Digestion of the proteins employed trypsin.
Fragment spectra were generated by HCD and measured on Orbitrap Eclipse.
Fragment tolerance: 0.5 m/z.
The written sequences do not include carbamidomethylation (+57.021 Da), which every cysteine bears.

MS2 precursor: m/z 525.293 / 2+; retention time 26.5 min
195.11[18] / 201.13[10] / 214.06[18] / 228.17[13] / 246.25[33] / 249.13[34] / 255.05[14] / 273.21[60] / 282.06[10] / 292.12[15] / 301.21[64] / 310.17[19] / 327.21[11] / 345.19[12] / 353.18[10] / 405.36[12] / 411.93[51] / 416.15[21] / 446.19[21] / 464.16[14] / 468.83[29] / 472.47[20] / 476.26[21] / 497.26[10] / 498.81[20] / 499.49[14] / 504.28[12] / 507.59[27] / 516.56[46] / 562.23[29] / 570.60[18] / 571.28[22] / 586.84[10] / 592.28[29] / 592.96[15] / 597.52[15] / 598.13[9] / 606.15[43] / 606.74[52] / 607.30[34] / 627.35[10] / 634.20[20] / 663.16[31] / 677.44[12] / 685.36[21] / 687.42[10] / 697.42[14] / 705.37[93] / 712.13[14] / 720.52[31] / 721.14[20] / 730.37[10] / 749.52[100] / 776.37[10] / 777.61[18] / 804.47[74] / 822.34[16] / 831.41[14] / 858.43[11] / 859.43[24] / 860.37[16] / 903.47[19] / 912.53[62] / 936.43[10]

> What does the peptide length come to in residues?
9 residues in total.

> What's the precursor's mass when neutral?
1048.571 Da; that is (m/z − 1.00728) times 2.

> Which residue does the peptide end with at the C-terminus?
K, that is, lysine.

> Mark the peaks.
| m/z | ion |
|---|---|
| 246.25 | y2 |
| 273.21 | a2 |
| 301.21 | b2 |
| 345.19 | y3 |
| 446.19 | b3-H2O |
| 464.16 | b3 |
| 516.56 | parent-H2O^2+ |
| 687.42 | b6-H2O |
| 705.37 | b6 |
| 749.52 | y7 |
| 804.47 | b7 |
| 903.47 | b8 |
| 912.53 | y8 |

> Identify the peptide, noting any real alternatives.
HYYAVAVVK
Certainty: almost certain